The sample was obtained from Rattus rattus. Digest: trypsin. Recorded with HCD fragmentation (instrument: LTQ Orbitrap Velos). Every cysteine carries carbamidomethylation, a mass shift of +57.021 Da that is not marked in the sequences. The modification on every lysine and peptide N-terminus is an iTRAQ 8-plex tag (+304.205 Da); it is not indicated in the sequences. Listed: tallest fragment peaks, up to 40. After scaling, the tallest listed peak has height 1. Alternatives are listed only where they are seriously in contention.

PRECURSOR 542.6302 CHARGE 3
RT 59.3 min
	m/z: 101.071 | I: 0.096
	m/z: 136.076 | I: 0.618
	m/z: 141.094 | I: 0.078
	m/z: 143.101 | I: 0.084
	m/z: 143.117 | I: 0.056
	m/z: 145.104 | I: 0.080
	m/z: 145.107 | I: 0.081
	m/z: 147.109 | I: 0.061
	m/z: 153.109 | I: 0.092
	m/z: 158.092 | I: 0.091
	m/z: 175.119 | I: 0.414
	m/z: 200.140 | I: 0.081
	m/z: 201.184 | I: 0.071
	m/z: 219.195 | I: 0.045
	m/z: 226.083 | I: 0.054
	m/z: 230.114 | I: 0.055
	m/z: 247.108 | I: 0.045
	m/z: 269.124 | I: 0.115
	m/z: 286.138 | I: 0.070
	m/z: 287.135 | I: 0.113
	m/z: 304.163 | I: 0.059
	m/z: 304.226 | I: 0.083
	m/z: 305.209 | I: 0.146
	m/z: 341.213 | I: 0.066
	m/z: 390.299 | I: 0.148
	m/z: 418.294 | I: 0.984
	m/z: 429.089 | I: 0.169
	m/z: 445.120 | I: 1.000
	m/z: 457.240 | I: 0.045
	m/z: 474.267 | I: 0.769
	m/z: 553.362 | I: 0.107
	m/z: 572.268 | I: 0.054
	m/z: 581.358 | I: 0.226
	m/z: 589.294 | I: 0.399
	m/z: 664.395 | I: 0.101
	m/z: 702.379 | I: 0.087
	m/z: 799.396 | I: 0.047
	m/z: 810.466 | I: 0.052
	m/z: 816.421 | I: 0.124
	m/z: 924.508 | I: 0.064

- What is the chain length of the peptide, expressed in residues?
  Residue count: 11.

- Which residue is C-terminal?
  Arginine (R).

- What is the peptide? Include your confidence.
  LYTQNIDGLER, 99%

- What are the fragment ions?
  b1 (418.294), y4 (474.267), immonium Y (136.076), y1 (175.119), y5 (589.294), b2 (581.358), a1 (390.299), tag ion (305.209), y7 (816.421), y2-NH3 (287.135), a2 (553.362), b3-H2O (664.395), immonium Q (101.071), y1-NH3 (158.092), y6 (702.379), internal-IDG (286.138), b5 (924.508), y2 (304.163), internal-TQ (230.114), y5-NH3 (572.268), b4 (810.466), y7-NH3 (799.396), y4-NH3 (457.240)

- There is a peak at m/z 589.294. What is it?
  The ion y5 accounts for m/z 589.294: the last 5 residues (DGLER), charge 1+.

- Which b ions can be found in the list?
  b1, b2, b4 and b5.